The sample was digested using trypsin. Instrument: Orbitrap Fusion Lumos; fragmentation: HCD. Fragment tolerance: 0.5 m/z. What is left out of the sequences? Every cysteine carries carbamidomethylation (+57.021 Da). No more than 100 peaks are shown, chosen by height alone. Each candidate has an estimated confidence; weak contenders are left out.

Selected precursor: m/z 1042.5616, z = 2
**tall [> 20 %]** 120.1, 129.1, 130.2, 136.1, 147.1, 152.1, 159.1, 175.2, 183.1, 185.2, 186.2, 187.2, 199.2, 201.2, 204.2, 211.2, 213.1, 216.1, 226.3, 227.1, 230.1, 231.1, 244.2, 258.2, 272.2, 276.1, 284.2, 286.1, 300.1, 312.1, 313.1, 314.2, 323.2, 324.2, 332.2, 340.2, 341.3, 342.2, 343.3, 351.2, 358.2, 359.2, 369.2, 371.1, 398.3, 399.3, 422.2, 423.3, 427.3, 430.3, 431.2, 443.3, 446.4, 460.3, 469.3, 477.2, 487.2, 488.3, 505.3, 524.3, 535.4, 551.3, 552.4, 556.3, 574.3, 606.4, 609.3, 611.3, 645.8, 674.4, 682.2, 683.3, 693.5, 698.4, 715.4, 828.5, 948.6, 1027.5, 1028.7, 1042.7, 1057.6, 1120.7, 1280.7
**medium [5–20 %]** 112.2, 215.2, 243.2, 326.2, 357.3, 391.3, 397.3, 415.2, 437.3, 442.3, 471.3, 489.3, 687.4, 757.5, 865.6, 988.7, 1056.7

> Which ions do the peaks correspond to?
147.1	y1
204.2	y2
351.2	y3
422.2	y4
535.4	y5
606.4	y6
693.5	y7
865.6	y9
244.2	b2
358.2	b3
505.3	b4
715.4	b6
828.5	b7
1056.7	b9
129.1	y1-H2O
227.1	b2-NH3
340.2	b3-H2O
341.3	b3-NH3
487.2	b4-H2O
488.3	b4-NH3
698.4	b6-NH3
216.1	a2
477.2	a4
574.3	a5
687.4	a6
120.1	imm. F
136.1	imm. Y
423.3	y4 iso1

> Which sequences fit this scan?
KDNFPLLLDYATSAIAFGK - almost certain